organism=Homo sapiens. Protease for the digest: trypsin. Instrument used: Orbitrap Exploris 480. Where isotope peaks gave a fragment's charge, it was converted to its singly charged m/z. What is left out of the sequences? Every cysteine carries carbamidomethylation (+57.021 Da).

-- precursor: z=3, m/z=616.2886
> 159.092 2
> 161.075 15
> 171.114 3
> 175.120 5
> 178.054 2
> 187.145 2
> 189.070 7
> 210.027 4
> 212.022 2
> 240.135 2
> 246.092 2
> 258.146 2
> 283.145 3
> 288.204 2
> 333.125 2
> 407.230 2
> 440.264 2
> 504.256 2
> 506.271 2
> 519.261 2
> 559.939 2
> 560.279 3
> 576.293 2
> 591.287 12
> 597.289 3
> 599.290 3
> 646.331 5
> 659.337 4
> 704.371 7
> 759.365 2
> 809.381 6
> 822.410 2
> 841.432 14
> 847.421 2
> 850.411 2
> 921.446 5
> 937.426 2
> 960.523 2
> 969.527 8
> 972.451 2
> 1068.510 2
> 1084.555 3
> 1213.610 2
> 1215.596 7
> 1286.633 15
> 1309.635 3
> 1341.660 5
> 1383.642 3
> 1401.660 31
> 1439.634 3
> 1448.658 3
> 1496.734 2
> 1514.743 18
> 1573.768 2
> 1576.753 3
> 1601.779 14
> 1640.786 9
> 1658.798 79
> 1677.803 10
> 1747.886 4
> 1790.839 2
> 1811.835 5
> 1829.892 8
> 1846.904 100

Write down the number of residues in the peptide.
17 residues.

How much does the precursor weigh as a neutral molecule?
The value is 1845.844 Da, the product of (m/z − 1.00728) and 3.

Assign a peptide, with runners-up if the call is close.
GMGSLDAMDKHLSSQNR
Probability: 99%

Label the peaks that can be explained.
161.075: a2, 175.120: y1, 189.070: b2, 240.135: internal GSL-H2O, 246.092: b3, 258.146: internal GSL, 333.125: b4, 504.256: y4, 591.287: y5, 597.289: y16+++, 599.290: y10-H2O++, 704.371: y6, 841.432: y7, 969.527: y8, 1084.555: y9, 1215.596: y10, 1286.633: y11, 1383.642: y12-H2O, 1401.660: y12, 1496.734: y13-H2O, 1514.743: y13, 1601.779: y14, 1640.786: y15-H2O, 1658.798: y15